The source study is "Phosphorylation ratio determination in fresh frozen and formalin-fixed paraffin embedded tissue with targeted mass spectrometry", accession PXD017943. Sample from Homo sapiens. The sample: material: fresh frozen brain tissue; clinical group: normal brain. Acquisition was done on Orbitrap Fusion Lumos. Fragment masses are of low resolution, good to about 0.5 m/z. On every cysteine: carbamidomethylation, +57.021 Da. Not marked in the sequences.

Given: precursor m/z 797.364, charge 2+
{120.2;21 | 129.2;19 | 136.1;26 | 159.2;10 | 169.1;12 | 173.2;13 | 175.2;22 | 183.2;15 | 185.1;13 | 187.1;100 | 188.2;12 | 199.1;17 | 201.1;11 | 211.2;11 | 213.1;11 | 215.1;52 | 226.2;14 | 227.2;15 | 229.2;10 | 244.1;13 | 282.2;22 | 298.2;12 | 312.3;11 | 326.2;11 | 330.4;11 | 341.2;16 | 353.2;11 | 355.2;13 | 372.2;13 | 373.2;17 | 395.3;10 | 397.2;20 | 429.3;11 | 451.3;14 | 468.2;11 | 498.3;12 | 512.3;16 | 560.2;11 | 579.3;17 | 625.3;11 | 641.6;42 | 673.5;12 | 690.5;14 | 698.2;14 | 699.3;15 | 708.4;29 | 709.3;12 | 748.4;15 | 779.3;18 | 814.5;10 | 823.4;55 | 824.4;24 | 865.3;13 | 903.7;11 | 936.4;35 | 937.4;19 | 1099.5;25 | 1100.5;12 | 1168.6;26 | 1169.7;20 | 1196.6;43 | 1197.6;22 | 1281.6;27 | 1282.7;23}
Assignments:
* 175.2 = y1 +R
* 451.3 = y3 +FE
* 579.3 = y4 +Q
* 708.4 = y5 +E
* 823.4 = y6 +D
* 936.4 = y7 +I
* 1099.5 = y8 +Y
* 690.5 = y10^2 +IS[Phospho]
* 215.1 = b2 +TI
* 1168.6 = y9-98
* 1281.6 = y10-98
* 641.6 = y10-98^2
* 397.2 = b4-98
* 560.2 = b5-98
* 673.5 = b6-98
* 187.1 = a2
* 748.4 = precursor-98^2
* 120.2 = imm(F)
* 136.1 = imm(Y)
* 709.3 = y5 isotope
* 824.4 = y6 isotope
* 937.4 = y7 isotope
* 1100.5 = y8 isotope
* 1169.7 = y9-98 isotope
* 1282.7 = y10-98 isotope
Peptide matches: {"TIIS[Phospho]YIDEQFER": 0.99}
Molecular formula: C68H105N16O26P; Bonds covered: 8 of 11; Protein: Septin-2 (SEPTIN2, Q15019); Protein's organism: Homo sapiens; Residues the ladder does not order: T1-I2, I3-S4, F10-E11